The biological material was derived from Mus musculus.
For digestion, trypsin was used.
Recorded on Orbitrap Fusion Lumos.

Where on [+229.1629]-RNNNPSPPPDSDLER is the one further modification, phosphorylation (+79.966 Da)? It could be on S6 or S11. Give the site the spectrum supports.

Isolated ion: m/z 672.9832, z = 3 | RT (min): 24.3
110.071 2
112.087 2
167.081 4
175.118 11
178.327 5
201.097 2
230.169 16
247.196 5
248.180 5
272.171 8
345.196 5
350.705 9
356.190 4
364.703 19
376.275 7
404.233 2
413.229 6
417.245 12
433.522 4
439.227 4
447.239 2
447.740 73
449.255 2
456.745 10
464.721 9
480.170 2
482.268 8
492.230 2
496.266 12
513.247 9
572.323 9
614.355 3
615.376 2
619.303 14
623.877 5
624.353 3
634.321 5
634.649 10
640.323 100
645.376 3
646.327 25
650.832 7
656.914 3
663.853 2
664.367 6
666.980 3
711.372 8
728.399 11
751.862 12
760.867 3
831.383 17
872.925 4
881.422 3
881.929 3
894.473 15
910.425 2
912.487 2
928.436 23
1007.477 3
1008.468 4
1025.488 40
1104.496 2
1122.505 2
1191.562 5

Placement on S6 fits y7 at 831.383, y8 at 928.436 and y9 at 1025.488; placement on S11 does not. The site is S6, that is, [+229.1629]-RNNNPS[+79.9663]PPPDSDLER.

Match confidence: 0.99
Marked peaks:
175.118,y1
417.245,y3
619.303,y5
831.383,y7
928.436,y8
464.721,y8²⁺
1025.488,y9
513.247,y9²⁺
614.355,b3
728.399,b4
364.703,b4²⁺
413.229,b5²⁺
910.425,y8-H2O
1007.477,y9-H2O
1008.468,y9-NH3
1191.562,y11-H3PO4
711.372,b4-NH3
356.190,b4-NH3²⁺
894.473,b6-H3PO4
447.740,b6-H3PO4²⁺
496.266,b7-H3PO4²⁺
650.832,b10-H3PO4²⁺
751.862,b12-H3PO4²⁺
872.925,b14-H3PO4²⁺
640.323,parent-H3PO4³⁺
666.980,parent-H2O³⁺
112.087,immonium R-NH3
230.169,tag ion